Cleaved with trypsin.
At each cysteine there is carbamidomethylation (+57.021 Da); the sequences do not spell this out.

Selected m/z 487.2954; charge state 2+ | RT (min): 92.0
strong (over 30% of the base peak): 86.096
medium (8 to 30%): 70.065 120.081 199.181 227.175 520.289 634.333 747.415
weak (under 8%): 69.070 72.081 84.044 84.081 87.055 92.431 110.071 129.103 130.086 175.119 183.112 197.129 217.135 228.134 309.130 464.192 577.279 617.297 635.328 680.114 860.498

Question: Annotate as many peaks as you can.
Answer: 86.096 -> immonium L/I | 199.181 -> a2 | 227.175 -> b2 | 747.415 -> y6 | 70.065 -> immonium P | 520.289 -> y4 | 634.333 -> y5 | 120.081 -> immonium F | 175.119 -> y1 | 87.055 -> immonium N | 228.134 -> IN internal | 860.498 -> y7

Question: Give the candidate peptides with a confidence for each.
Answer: ILINPFTR
Estimated confidence: 0.99

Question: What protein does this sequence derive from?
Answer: Glycosyltransferase 9 family protein (BB432_07720, A0AAX0RIE2, Helicobacter pylori), residues 152 to 159; number of other genes with the same peptide: 37.